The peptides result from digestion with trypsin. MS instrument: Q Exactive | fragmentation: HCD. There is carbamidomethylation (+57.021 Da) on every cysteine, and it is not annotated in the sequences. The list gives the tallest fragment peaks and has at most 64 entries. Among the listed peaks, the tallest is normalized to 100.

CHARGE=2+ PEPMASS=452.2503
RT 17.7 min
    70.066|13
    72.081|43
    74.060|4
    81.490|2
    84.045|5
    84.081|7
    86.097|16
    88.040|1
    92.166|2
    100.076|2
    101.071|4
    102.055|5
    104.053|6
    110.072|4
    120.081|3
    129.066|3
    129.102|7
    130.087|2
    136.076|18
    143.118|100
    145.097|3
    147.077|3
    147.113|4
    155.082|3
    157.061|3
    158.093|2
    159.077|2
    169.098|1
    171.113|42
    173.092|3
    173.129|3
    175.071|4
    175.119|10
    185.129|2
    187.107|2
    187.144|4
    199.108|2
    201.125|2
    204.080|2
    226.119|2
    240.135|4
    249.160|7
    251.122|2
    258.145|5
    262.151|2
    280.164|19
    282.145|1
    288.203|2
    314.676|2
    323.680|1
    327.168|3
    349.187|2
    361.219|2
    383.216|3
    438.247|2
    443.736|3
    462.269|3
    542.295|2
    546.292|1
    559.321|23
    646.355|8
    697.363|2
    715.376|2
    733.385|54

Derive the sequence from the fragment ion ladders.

A precursor at m/z 452.2503 with charge 2+ means a neutral mass of 902.486 Da.

The y series is read from the C-terminus and starts from water plus a proton (19.018):
y1 175.119: +156.101 = R
y2 262.151: +87.032 = S
y3 361.219: +99.068 = V
y4 462.269: +101.050 = T
y5 559.321: +97.052 = P
y6 646.355: +87.034 = S
y7 733.385: +87.030 = S
End of the y ladder to MH+: 170.11 = a gap consistent with A + V, or G + L/I

b-ion series, N-terminus onward, starting at 1.007 (a proton):
b2 171.113: +170.106 = a gap consistent with A + V, or G + L/I
b3 258.145: +87.032 = S

Partial sequence: <170.106>SSPTVSR.

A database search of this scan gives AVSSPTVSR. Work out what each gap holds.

AV accounts for the 170.106 gap (calc. 170.106).
Whole peptide: calculated 902.482 Da, measured 902.486.

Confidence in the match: firm, 99%
Fragment annotation:
imm(P) 70.066
imm(V) 72.081
imm(T) 74.060
a2 143.118
int. SS-CO 147.077
int. SS-H2O 157.061
y1-NH3 158.093
int. VS-H2O 169.098
b2 171.113
int. TV-CO 173.129
int. SS 175.071
y1 175.119
int. VS 187.107
int. PT 199.108
int. TV 201.125
b3-H2O 240.135
b3 258.145
y2 262.151
y5++ 280.164
y6-H2O++ 314.676
y6++ 323.680
b4-H2O 327.168
y3 361.219
p-NH3++ 443.736
y4 462.269
y5-NH3 542.295
y5 559.321
y6 646.355
y7-H2O 715.376
y7 733.385